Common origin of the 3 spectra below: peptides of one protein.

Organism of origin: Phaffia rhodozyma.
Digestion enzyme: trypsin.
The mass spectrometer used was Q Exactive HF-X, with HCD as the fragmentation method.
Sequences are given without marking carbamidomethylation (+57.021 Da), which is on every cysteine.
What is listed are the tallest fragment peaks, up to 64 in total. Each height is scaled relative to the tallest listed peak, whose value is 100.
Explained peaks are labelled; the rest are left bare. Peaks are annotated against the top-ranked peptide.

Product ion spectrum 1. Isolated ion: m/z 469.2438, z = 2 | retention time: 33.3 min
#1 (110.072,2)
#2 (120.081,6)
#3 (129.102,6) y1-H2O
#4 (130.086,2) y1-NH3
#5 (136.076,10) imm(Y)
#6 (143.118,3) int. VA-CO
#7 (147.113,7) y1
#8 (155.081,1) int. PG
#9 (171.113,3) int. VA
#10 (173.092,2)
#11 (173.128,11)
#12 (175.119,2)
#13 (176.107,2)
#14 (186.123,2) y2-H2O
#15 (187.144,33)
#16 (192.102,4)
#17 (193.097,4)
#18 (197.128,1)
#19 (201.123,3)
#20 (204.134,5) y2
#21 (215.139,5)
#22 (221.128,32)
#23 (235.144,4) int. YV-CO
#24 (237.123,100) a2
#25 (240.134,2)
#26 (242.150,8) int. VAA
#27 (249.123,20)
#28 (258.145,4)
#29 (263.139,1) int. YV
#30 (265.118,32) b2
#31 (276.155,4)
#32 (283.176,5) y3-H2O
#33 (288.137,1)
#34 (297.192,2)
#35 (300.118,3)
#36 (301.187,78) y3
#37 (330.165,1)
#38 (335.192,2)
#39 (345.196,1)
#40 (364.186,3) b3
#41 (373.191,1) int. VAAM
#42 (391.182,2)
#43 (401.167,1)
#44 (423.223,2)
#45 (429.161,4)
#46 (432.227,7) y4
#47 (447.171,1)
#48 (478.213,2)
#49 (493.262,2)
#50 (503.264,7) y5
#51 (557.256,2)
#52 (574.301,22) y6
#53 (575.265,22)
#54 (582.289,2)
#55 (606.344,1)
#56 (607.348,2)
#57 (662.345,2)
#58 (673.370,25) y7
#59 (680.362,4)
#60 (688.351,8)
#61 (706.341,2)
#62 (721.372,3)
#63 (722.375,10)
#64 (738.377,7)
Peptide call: TYVAAMPGK (confident, 99%)
Probably co-isolated: TLDLSASTK/2 at m/z 468.26, with b2 215.139, b3 330.165, y3 335.192, y5 493.262, y6 606.344, b7 688.351, y7 721.372

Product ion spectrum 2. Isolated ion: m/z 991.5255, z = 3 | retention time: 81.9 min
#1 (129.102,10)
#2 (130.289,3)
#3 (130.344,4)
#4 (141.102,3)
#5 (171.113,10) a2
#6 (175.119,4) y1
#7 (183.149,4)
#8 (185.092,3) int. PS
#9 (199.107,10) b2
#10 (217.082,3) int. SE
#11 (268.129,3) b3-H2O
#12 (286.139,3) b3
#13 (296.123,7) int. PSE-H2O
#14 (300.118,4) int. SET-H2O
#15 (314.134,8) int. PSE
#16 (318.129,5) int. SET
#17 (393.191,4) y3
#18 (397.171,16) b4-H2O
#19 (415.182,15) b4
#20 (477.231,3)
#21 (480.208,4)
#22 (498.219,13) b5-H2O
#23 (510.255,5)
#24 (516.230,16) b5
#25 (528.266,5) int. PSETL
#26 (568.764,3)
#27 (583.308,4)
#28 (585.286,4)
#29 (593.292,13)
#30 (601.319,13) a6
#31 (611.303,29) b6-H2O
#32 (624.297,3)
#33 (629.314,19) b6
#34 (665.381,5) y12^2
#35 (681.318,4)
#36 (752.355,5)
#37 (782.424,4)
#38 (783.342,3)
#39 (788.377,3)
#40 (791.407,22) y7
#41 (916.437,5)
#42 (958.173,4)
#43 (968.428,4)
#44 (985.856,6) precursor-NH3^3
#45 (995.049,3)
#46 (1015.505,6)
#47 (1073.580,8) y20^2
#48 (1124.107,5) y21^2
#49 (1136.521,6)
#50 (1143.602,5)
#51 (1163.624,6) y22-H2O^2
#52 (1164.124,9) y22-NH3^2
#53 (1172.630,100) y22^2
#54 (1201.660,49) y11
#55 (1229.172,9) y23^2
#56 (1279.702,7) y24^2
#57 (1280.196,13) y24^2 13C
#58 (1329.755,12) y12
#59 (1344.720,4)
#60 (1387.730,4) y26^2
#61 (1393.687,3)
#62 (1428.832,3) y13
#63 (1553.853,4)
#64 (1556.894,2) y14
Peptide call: TPSETLPTGTTTTQQVKPLSIPTTVSMR (confident, 99%)

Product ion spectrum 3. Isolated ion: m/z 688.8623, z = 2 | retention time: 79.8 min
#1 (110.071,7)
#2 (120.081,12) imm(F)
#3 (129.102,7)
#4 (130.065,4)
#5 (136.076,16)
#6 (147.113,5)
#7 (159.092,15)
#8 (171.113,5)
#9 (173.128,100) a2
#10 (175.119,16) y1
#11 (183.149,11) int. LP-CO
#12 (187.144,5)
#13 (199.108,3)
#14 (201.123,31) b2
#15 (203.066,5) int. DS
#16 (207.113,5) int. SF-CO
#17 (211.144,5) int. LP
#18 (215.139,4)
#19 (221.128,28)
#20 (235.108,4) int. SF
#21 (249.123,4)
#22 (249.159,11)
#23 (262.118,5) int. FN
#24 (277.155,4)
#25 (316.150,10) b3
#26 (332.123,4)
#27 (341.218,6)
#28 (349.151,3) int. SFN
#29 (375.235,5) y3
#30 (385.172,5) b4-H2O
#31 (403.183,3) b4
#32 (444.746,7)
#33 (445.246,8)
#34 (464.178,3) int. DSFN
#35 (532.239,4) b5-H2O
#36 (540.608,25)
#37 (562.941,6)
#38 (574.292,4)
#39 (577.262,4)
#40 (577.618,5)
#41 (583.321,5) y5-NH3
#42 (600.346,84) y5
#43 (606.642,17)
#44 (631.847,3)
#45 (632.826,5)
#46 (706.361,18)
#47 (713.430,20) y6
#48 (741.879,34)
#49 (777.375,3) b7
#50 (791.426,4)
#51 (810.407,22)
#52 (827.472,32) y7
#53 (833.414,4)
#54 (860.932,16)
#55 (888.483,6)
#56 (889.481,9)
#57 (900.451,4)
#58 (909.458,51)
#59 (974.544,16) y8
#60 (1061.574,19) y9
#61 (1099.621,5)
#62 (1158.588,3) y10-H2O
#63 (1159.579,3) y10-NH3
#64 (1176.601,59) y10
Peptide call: TVDSFNLPQSLR (confident, 99%)

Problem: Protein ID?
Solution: endopeptidase La (A0A0F7SNY9).

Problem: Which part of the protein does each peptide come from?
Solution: TVDSFNLPQSLR (630-641), TYVAAMPGK (720-728), TPSETLPTGTTTTQQVKPLSIPTTVSMR (946-973).

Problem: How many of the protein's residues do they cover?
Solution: 4%, that is 49 of 1214 residues.